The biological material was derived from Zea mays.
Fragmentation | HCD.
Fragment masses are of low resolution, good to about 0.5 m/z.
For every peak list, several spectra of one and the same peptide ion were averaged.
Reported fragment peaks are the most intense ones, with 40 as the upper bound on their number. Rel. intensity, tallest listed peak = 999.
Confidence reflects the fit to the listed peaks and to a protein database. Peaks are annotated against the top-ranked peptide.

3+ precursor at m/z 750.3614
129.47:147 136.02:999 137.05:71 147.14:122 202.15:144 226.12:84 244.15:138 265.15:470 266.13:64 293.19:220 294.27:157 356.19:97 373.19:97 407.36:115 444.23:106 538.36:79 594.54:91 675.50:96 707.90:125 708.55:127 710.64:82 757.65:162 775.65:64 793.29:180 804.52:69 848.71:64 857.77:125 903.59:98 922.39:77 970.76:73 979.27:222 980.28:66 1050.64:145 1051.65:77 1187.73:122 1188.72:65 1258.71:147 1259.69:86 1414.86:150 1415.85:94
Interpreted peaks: 136.02 = imm(Y), 265.15 = a2+, 979.27 = y17++, 293.19 = b2+, 793.29 = y14++, 757.65 = y13++, 294.27 = y2+, 1414.86 = y12+, 1258.71 = y10+, 1050.64 = y8+, 707.90 = y12++, 857.77 = y15++, 147.14 = y1+, 1187.73 = y9+, 407.36 = y3+, 903.59 = y7+, 675.50 = y5+, 1415.85 = y12+ 13C, 594.54 = y9++, 1259.69 = y10+ 13C, 538.36 = y4+, 1051.65 = y8+ 13C, 804.52 = y6+, 1188.72 = y9+ 13C, 848.71 = y15-H2O++
Matches:
  YENEEAVGVAHFVEHMLFK (prob. 0.99)
Molecular formula: C103H149N25O30S | Explained intensity: 75% | Cleavages seen: 15 of 18